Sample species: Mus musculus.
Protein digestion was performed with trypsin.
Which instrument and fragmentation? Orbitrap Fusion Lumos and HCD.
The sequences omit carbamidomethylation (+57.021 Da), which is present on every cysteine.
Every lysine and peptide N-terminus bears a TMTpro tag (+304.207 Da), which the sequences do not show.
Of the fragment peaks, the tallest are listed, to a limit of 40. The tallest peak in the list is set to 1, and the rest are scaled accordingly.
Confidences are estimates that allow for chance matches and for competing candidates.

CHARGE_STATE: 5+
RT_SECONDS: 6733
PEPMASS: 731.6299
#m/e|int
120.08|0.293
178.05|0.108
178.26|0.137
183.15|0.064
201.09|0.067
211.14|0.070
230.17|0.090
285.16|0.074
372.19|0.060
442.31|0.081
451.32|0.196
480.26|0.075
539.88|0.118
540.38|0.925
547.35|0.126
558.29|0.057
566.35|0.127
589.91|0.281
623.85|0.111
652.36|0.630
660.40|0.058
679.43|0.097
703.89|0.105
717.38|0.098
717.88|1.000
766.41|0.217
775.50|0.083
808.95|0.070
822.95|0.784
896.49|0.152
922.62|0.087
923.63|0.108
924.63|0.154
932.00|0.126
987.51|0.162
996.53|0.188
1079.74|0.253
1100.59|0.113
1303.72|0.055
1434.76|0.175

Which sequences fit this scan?
- SRDIEVLEGMPLFAELSGNLVPVKK - very strong, 99%

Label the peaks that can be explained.
y1	451.32
y2++	442.31
y4	1079.74
y4++	540.38
y5++	589.91
y9++	775.50
b8++	623.85
b9	1303.72
b9++	652.36
b10	1434.76
b10++	717.88
b11++	766.41
b12++	822.95
b13++	896.49
b14++	932.00
b15++	996.53
int(PL-CO)	183.15
int(AE)	201.09
int(PL)	211.14
int(GNL)	285.16
int(LSGN)	372.19
int(PLFAE)	558.29
immonium F	120.08

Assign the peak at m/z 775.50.
The peak at m/z 775.50 is assigned to y9++, which represents the last 9 residues (SGNLVPVKK), charge 2+.

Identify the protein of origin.
Ankyrin-1 (Ank1, Q02357), residues 1278 to 1302.

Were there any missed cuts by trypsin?
2 found, after R2 and K24.

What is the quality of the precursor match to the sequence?
By calculation the m/z is 731.6282, which means an error of +2.3 ppm.